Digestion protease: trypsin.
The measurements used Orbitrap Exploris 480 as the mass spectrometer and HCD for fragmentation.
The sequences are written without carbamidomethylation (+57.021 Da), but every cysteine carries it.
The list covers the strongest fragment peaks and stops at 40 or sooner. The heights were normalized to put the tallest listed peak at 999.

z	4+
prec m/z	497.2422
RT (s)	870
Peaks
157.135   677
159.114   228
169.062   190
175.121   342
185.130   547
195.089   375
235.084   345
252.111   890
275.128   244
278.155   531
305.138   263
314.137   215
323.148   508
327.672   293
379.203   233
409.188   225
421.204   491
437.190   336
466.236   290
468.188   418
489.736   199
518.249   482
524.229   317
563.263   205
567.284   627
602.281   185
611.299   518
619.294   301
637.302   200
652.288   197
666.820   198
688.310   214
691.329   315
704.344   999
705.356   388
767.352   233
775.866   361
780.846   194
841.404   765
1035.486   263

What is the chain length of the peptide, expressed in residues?
Peptide length = 18 residues.

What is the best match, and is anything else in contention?
IANHNSQSVGHHHTSTMK
Est. probability: 0.99

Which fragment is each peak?
278.155  y2+
379.203  y3+
466.236  y4+
567.284  y5+
704.344  y6+
841.404  y7+
421.204  y7++
489.736  y8++
1035.486  y9+
518.249  y9++
611.299  y11++
775.866  y14++
563.263  y15+++
185.130  b2+
666.820  y12-NH3++
767.352  y14-NH3++
619.294  b6-H2O+
157.135  a2+
195.089  internal-GH
252.111  internal-NH
275.128  internal-HH
323.148  internal-ANH
437.190  internal-ANHN

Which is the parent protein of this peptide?
Vitelline membrane protein P90 (vmp90, R4I4E8), residues 533 to 550.

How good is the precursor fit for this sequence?
Compared with the calculated m/z (497.2394), the error amounts to +5.6 ppm.